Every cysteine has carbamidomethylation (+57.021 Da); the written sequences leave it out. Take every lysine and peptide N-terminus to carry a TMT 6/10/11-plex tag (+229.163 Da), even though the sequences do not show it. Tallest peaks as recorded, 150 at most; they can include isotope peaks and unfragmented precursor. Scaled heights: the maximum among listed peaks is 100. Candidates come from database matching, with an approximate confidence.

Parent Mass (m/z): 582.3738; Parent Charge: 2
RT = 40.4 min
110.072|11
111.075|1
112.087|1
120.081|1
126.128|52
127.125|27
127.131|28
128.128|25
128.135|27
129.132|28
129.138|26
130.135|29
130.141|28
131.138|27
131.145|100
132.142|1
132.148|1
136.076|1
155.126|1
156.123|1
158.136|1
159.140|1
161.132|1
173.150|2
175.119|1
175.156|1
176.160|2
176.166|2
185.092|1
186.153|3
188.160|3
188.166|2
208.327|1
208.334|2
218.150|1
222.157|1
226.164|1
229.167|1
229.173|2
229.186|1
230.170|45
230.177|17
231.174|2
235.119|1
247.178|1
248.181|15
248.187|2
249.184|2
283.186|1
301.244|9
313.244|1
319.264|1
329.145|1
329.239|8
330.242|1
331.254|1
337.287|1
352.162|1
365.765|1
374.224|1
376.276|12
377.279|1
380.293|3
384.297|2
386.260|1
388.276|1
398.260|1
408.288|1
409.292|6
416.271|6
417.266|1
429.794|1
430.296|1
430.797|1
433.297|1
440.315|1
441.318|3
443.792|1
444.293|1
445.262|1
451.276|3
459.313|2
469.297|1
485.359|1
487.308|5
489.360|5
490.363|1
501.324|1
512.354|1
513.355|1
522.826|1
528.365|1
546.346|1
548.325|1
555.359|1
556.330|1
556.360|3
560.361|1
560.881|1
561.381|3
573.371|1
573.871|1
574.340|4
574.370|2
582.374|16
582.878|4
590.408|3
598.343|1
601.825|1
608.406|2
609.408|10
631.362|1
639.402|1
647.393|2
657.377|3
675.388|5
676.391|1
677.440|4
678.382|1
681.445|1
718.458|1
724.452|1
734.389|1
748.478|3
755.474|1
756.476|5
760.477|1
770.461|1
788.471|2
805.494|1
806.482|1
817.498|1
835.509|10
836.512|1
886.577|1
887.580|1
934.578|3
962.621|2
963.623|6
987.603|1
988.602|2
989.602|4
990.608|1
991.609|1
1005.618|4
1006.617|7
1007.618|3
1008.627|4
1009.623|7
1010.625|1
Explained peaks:
376.276 → y1
489.360 → y2
590.408 → y3
677.440 → y4
748.478 → y5
835.509 → y6
329.239 → b1
416.271 → b2
487.308 → b3
574.340 → b4
675.388 → b5
788.471 → b6
817.498 → y6-H2O
398.260 → b2-H2O
469.297 → b3-H2O
556.330 → b4-H2O
657.377 → b5-H2O
770.461 → b6-H2O
301.244 → a1
388.276 → a2
459.313 → a3
546.346 → a4
647.393 → a5
760.477 → a6
573.371 → prec-H2O++
582.374 → prec++
230.170 → cleaved tag
126.128 → reporter
127.125 → reporter
127.131 → reporter
128.128 → reporter
128.135 → reporter
129.132 → reporter
129.138 → reporter
130.135 → reporter
130.141 → reporter
131.138 → reporter
131.145 → reporter
132.142 → reporter isotope
132.148 → reporter isotope
231.174 → cleaved tag isotope
330.242 → b1 isotope
377.279 → y1 isotope
490.363 → y2 isotope
573.871 → prec-H2O++ isotope
582.878 → prec++ isotope
676.391 → b5 isotope
836.512 → y6 isotope
Ranking:
- VSASTLK: 0.99
Calculated monoisotopic mass: 1162.7327 Da | Explained intensity: 74% | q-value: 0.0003 | Stretches of unproven order: none

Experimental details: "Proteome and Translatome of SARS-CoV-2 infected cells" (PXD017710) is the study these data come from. organism=Homo sapiens. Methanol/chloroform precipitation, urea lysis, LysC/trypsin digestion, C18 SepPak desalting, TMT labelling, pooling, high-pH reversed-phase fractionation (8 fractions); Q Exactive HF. Conditions of this sample: run type: fraction series; material: cells; fraction: 6. Proteolysis: trypsin. The instrument in this experiment was Q Exactive HF; ions were fragmented by HCD.